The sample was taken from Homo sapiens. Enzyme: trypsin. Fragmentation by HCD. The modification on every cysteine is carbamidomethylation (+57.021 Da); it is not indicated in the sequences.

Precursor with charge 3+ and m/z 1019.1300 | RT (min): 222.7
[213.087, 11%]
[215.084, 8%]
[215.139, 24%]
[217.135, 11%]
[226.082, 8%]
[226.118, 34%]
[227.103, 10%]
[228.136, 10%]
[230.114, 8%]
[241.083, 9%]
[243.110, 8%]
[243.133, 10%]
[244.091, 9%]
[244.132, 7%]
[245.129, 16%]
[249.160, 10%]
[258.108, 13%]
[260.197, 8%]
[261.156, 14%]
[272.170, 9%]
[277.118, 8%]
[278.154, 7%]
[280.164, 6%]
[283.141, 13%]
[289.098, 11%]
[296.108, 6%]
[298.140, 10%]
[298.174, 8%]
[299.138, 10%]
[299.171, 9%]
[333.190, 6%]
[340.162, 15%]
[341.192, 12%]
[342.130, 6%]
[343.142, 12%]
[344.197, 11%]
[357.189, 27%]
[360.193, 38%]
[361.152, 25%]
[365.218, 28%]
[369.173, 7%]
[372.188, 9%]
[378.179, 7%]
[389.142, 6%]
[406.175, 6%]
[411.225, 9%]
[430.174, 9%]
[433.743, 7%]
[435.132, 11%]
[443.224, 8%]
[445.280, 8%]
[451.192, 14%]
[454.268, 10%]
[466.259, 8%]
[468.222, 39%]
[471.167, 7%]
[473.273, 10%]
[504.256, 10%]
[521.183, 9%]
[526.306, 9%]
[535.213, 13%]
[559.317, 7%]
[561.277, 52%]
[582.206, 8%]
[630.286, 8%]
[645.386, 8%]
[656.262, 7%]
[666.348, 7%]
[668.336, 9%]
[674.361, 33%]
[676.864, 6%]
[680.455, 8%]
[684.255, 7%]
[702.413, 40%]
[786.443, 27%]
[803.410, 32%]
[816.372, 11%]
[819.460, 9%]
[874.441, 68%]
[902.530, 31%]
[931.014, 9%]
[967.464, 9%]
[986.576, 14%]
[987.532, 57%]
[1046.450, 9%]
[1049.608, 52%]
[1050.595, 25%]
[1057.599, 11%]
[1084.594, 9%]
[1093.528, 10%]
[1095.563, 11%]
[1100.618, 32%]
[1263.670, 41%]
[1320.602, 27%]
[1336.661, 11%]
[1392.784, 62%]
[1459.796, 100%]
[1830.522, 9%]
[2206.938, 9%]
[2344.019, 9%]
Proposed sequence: MTQCYFEGGYQ(+0.98)ETPVYLLAELGYGHK
Chance of being right: 0.65
Other possibilities: MTQCYFEGGYQETPVYLLAELGYGHK via the M+1 peak, probability 0.35
Deamidation and a 13C precursor both add about 1 Da.
Protein: 5-oxoprolinase (OPLAH, O14841); Residues: 662-687; Taxon: Homo sapiens
Peak identities under the best match:
y3	341.192
y4	504.256
y5	561.277
y6	674.361
y7	803.410
y8	874.441
y9	987.532
y10	1100.618
y11	1263.670
y13	1459.796
b3	361.152
b4	521.183
b5	684.255
b2-H2O	215.084
b3-H2O	343.142
int(EGG-H2O)	226.082
int(EGG)	244.091
int(TPV-H2O)	280.164
int(TPV)	298.174
int(PVY)	360.193
int(CYF)	471.167
int(PVYL)	473.273